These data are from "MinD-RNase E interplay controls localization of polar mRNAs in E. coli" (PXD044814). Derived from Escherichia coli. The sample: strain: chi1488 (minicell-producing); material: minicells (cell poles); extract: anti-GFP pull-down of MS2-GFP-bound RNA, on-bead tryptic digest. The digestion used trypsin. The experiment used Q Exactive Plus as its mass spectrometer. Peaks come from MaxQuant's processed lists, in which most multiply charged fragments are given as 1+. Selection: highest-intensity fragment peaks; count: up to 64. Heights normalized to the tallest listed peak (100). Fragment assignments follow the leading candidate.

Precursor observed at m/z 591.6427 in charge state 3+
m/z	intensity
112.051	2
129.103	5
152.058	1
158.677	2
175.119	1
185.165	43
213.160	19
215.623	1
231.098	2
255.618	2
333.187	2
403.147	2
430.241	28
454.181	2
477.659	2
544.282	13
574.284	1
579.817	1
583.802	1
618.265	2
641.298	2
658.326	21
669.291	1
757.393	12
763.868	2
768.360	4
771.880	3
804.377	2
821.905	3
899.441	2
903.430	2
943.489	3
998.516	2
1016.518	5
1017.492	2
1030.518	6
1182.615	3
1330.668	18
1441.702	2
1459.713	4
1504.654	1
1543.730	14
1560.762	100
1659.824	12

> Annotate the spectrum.
175.119 y1 +R
333.187 y3 +TG
430.241 y4 +P
215.623 y4++
544.282 y5 +N
658.326 y6 +N
757.393 y7 +V
943.489 y9 +SV
1030.518 y10 +S
579.817 y11++ +K
1330.668 y13 +GD
1459.713 y14 +E
1560.762 y15 +T
1659.824 y16 +V
213.160 b2 +IV
1016.518 b10
641.298 y6-NH3
1441.702 y14-H2O
1543.730 y15-NH3
771.880 y15-H2O++
821.905 y16-NH3++
899.441 b9-H2O
998.516 b10-H2O
185.165 a2
231.098 internal TE
403.147 internal TEGD

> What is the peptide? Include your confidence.
  IVTEGDKSSVVNNPTGR (prob. 0.99)